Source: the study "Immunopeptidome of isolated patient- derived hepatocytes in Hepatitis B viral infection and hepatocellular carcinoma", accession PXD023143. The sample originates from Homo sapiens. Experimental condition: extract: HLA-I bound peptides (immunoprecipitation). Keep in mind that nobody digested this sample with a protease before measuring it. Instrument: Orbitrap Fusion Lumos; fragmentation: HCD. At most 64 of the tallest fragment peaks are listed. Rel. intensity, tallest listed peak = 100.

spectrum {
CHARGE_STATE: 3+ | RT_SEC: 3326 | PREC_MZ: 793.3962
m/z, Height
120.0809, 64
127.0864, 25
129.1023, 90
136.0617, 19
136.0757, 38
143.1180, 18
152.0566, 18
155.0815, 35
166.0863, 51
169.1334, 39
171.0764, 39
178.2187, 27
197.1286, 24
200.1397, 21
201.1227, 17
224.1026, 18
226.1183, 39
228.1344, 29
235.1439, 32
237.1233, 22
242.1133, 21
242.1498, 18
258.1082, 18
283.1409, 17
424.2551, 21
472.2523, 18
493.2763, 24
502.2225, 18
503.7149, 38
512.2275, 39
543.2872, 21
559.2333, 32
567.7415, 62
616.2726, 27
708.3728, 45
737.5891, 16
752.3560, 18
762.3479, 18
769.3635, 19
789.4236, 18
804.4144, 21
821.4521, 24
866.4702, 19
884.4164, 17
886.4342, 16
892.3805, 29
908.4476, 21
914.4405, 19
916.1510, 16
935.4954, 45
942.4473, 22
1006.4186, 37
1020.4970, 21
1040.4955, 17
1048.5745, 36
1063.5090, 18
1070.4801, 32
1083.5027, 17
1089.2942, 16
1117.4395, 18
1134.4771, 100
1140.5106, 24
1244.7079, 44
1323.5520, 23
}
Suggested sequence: MSM[+15.9949]ANRGQNQPVLNITNKQAF (moderate, 65%); alternatively M[+15.9949]SMANRGQNQPVLNITNKQAF (very weak, 30%)
From protein: Carbamoyl-phosphate synthase [ammonia], mitochondrial (CPS1, P31327) | Taxon: Homo sapiens
Assignments (first sequence):
y1+	166.0863
y2+	237.1233
y4+	493.2763
y6+	708.3728
y7+	821.4521
y8+	935.4954
y9+	1048.5745
y11+	1244.7079
b8+	892.3805
b9+	1006.4186
b9++	503.7149
b10+	1134.4771
b10++	567.7415
b11++	616.2726
b16++	886.4342
b10-CH4SO+	1070.4801
b10-NH3+	1117.4395
b10-NH3++	559.2333
int. PV-CO	169.1334
int. PV	197.1286
int. LN-CO	200.1397
int. QP	226.1183
int. LN	228.1344
int. PVLN	424.2551
int. TNKQ	472.2523
immonium F	120.0809